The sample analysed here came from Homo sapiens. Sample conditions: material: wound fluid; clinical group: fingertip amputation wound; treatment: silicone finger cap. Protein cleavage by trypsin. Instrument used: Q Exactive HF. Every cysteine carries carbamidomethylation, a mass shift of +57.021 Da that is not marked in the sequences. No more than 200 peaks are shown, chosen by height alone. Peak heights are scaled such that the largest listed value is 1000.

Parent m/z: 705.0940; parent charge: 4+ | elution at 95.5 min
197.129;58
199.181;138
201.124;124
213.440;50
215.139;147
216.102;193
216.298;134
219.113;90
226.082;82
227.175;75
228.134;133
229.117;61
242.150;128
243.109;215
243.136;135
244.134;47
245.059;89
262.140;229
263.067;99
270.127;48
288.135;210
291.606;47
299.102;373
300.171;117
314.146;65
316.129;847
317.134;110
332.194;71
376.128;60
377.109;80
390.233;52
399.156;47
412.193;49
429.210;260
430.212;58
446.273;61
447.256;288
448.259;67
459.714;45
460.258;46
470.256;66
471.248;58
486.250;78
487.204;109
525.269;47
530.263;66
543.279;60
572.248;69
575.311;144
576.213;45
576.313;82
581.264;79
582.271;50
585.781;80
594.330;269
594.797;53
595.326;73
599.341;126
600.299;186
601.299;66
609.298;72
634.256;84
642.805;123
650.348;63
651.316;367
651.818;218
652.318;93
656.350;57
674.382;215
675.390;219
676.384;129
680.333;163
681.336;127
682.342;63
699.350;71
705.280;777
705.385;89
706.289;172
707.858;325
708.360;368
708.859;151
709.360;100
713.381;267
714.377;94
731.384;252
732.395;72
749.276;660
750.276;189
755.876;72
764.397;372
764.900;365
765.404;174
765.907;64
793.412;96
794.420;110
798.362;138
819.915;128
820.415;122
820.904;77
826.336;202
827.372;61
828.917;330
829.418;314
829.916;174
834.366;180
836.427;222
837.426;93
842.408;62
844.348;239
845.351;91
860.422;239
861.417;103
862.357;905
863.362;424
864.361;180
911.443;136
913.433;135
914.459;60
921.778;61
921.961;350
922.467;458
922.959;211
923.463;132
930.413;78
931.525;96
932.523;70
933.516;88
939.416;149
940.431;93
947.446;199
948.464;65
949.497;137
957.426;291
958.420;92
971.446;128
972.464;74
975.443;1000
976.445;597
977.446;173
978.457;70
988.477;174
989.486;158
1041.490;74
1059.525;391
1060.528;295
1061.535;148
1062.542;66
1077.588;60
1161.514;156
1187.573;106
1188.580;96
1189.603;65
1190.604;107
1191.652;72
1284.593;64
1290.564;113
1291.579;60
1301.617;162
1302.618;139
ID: S[Formyl]M[Oxidation]GGKEDLIWELLNQAQEHFGKDK 0.45 / [Formyl]-SM[Oxidation]GGKEDLIWELLNQAQEHFGKDK 0.45
The fragments leave the site open.
Taxon: Homo sapiens
Neutral mass: 2816.347 Da
Peak assignments for the leading candidate: 262.140: y2+; 390.233: y3+; 447.256: y4+; 594.330: y5+; 731.384: y6+; 860.422: y7+; 988.477: y8+; 1059.525: y9+; 530.263: y9++; 1187.573: y10+; 1301.617: y11+; 651.316: y11++; 707.858: y12++; 764.397: y13++; 828.917: y14++; 921.961: y15++; 263.067: b2+; 377.109: b4+; 634.256: b6+; 749.276: b7+; 862.357: b8+; 975.443: b9+; 1161.514: b10+; 581.264: b10++; 1290.564: b11+; 713.381: y6-H2O+; 842.408: y7-H2O+; 971.446: y8-NH3+; 1041.490: y9-H2O+; 585.781: y10-NH3++; 1284.593: y11-NH3+; 642.805: y11-NH3++; 699.350: y12-NH3++; 755.876: y13-NH3++; 819.915: y14-H2O++; 913.433: y15-NH3++; 245.059: b2-H2O+; 487.204: b5-H2O+; 798.362: b8-CH4SO+; 844.348: b8-H2O+; 911.443: b9-CH4SO+; 957.426: b9-H2O+; 572.248: b10-H2O++; 834.366: a8+; 947.446: a9+; 199.181: int. LI-CO; 201.124: int. DL-CO; 227.175: int. LI; 228.134: int. LN; 229.117: int. DL; 243.109: int. NQ; 288.135: int. WE-CO; 300.171: int. IW; 314.146: int. NQA; 316.129: int. WE; 429.210: int. IWE; 470.256: int. ELLN; 317.134: int. WE isotope; 430.212: int. IWE isotope; 448.259: y4+ isotope; 651.818: y11++ isotope; 652.318: y11++ 2nd isotope; 708.360: y12++ isotope; 708.859: y12++ 2nd isotope; 709.360: y12++ 3rd isotope; 750.276: b7+ isotope; 764.900: y13++ isotope; 765.404: y13++ 2nd isotope; 765.907: y13++ 3rd isotope; 820.415: y14-H2O++ isotope; 829.418: y14++ isotope; 829.916: y14++ 2nd isotope; 845.351: b8-H2O+ isotope; 863.362: b8+ isotope; 864.361: b8+ 2nd isotope; 922.467: y15++ isotope; 976.445: b9+ isotope; 977.446: b9+ 2nd isotope; 978.457: b9+ 3rd isotope; 989.486: y8+ isotope; 1060.528: y9+ isotope; 1061.535: y9+ 2nd isotope; 1062.542: y9+ 3rd isotope; 1188.580: y10+ isotope; 1302.618: y11+ isotope